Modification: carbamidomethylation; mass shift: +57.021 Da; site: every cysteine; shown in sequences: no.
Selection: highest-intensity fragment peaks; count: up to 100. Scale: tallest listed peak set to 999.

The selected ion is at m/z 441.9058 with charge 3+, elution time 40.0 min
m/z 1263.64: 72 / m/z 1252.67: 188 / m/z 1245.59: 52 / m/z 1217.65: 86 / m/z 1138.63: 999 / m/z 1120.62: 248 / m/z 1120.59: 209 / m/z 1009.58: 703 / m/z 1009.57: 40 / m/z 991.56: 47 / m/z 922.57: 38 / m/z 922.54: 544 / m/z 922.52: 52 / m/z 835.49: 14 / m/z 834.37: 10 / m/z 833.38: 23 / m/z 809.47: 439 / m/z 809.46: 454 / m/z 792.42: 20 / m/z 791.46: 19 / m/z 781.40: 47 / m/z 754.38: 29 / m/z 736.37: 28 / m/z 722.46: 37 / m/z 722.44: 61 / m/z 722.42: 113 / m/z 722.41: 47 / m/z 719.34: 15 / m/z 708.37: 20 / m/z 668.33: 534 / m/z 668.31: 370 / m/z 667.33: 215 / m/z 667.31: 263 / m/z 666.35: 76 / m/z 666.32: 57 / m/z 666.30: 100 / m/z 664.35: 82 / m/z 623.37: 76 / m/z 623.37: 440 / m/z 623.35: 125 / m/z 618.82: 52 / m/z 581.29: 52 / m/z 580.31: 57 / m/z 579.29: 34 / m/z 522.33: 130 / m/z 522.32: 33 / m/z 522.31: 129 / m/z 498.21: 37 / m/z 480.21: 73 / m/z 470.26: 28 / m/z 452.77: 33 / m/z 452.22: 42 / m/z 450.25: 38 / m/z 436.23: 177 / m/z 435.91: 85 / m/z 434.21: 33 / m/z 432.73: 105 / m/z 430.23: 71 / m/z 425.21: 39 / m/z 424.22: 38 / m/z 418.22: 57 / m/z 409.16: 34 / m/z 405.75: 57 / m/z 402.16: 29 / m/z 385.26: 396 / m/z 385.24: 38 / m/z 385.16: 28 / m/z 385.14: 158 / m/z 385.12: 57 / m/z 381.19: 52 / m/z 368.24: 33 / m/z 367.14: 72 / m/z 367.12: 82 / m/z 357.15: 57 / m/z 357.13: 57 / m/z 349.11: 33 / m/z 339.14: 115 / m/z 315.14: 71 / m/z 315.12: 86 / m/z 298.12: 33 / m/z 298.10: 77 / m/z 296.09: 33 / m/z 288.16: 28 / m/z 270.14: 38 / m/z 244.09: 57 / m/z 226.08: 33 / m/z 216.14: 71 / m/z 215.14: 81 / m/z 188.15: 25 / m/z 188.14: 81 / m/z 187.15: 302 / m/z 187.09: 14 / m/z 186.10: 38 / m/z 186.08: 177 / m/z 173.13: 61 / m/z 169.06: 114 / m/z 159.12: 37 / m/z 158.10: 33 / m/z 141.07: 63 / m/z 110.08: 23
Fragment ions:
ion	m/z
y10+	1138.63
y9+	1009.58
y8+	922.54
y5+	623.37
y7+	809.47
y3+	385.26
y10-H2O+	1120.62
y11+	1252.67
prec-NH3+++	436.23
b2+	186.08
b4-NH3+	385.14
b2-NH3+	169.06
y6+	722.42
prec-H2O+++	435.91
b3-NH3+	298.10
NE internal	244.09
y9-H2O+	991.56
SVTH internal	425.21
b5-NH3+	498.21
NE-H2O internal	226.08
y3-NH3+	368.24
y8-H2O++	452.77
y4+	522.32
b4+	402.16
SLS internal	288.16
y7-H2O+	791.46
Proposed sequence: ANESLSVTHPIR
ID confidence: near certain, 99%
Mass error: +1.0 ppm; Intensity explained: 47%; Cleavages seen: 9 of 11; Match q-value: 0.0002; Protein: 14-3-3 protein gamma subtype (D915_007241, A0A2H1C3P3); Location: 166-177; Residues the ladder does not order: P10-R12

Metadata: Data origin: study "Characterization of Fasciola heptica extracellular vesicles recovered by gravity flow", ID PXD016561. Origin (species): Fasciola hepatica. Sample details: material: extracellular vesicles from excretory-secretory products; time: adult stage, 5 h culture; extract: gravity flow dialysis isolation. Digested with trypsin.